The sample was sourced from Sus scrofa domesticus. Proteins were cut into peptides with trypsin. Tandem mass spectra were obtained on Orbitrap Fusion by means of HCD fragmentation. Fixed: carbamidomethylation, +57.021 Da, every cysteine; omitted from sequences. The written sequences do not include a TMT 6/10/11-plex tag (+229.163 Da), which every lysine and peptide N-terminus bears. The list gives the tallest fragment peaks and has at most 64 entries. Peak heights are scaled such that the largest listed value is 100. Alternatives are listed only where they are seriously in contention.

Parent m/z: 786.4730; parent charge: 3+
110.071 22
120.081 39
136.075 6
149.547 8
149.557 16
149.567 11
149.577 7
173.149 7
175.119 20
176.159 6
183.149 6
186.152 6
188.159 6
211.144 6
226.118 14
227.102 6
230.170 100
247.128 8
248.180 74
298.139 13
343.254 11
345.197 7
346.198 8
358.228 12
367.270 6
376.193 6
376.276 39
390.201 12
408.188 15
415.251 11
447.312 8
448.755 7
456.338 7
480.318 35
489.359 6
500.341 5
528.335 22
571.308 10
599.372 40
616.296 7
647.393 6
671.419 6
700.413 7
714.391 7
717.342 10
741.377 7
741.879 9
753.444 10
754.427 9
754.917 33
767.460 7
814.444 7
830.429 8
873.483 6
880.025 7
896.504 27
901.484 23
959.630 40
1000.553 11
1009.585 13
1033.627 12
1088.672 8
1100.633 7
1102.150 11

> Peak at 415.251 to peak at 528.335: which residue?
Gap of 113.084 observed, consistent with residue mass 113.084 for leucine or isoleucine (L/I).

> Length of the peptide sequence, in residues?
A total of 15 residues.

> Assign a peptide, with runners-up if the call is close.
{"QGLAPAELFLEPEKK": "99%"}

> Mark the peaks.
imm. F = 120.081; intact tag = 230.170; int. PAE = 298.139; b1 = 358.228; y2++ = 367.270; y1 = 376.276; int. ELF = 390.201; b2 = 415.251; y4++ = 480.318; a3 = 500.341; b3 = 528.335; b4 = 599.372; b6 = 767.460; y11++ = 880.025; b7 = 896.504; y4 = 959.630; b8 = 1009.585; y5 = 1088.672

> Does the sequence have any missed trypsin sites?
1 skipped, after K14.

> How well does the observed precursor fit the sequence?
The calculated m/z is 786.4731, so the error is -0.1 ppm.